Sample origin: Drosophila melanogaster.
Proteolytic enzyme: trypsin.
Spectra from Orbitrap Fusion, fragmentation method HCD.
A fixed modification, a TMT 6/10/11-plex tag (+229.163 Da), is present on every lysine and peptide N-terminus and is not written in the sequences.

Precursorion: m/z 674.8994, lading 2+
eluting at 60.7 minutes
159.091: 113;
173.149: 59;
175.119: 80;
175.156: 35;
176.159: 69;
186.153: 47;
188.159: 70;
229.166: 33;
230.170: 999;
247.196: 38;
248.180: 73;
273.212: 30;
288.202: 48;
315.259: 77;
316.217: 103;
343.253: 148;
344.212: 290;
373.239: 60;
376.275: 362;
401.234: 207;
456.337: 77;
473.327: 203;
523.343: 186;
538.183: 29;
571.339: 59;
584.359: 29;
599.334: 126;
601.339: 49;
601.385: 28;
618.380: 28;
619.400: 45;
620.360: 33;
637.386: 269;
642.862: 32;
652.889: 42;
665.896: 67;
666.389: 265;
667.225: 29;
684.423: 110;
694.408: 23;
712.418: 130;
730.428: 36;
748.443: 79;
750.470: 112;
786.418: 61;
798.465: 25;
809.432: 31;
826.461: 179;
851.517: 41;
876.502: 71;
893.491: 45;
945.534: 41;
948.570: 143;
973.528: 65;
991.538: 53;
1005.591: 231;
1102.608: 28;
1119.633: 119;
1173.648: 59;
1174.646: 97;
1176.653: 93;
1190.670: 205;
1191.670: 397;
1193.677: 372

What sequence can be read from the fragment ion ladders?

The 2+ precursor ion, m/z 674.8994, has neutral mass 1347.784 Da.

Starting from water plus a proton (19.018), the y series reads from the C-terminus:
y1 376.275: +357.257 = K(+229.16)
y2 523.343: +147.068 = F
y3 637.386: +114.043 = N
y4 750.470: +113.084 = L/I
y5 851.517: +101.047 = T
y6 948.570: +97.053 = P
y7 1005.591: +57.021 = G
Intact peptide (MH+) less the final y ion: 343.20 = N with the terminal +229.16

b ladder as read from the N-terminus, with a proton (1.007) as the base:
b1 344.212: +343.205 = N with the terminal +229.16
b2 401.234: +57.022 = G
b4 599.334: +198.100 = possibly P + T (order not shown)
b5 712.418: +113.084 = L/I
b6 826.461: +114.043 = N
b7 973.528: +147.067 = F
Remaining mass between the last b ion and MH+ - H2O: 357.25 = K(+229.16)

Matched to NGPTLNFK, 1347.792 Da calc. Telling L from I takes more than these masses.

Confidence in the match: 0.99
Annotated peaks:
cleaved tag	230.170
a1	316.217
b1	344.212
a2	373.239
y1	376.275
b2	401.234
y2	523.343
a4	571.339
b4	599.334
y3-NH3	620.360
y3	637.386
precursor-H2O++	665.896
precursor-NH3++	666.389
a5	684.423
b5-H2O	694.408
b5	712.418
y4	750.470
a6	798.465
b6-NH3	809.432
b6	826.461
y5	851.517
a7	945.534
y6	948.570
b7	973.528
y7	1005.591